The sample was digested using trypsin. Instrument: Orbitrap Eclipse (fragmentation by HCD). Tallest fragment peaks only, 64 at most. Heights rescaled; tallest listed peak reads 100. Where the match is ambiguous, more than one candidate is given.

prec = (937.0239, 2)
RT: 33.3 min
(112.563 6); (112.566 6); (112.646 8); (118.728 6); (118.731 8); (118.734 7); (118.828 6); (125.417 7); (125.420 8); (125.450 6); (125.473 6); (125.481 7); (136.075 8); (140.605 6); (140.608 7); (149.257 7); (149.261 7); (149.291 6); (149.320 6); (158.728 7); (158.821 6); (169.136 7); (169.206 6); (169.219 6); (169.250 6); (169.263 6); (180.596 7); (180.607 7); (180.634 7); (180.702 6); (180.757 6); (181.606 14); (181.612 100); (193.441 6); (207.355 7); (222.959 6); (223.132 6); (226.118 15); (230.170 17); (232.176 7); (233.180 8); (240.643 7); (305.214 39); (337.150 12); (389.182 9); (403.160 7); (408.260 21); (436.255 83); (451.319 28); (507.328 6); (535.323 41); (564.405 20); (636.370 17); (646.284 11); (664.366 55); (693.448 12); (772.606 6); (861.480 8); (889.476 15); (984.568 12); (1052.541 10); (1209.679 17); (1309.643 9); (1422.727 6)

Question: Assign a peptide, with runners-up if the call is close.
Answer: [+304.2071]-MVEPQYQELK[+304.2071] (0.99)

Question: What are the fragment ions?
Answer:
  136.075 imm Y
  226.118 int. PQ
  305.214 tag ion
  389.182 int. PQY
  408.260 a1
  436.255 b1
  451.319 y1
  507.328 a2
  535.323 b2
  564.405 y2
  636.370 a3
  646.284 int. PQYQE
  664.366 b3
  693.448 y3
  861.480 a5
  889.476 b5
  984.568 y5
  1052.541 b6
  1209.679 y7
  1309.643 b8
  1422.727 b9

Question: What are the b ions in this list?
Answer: b1, b2, b3, b5, b6, b8 and b9.

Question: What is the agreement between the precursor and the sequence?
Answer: Calc. m/z 937.0229, error +1.1 ppm.

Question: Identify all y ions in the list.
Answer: y1, y2, y3, y5 and y7.

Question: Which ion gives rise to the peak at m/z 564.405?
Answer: The signal at m/z 564.405 corresponds to y2, namely the last 2 residues (LK), charge 1+.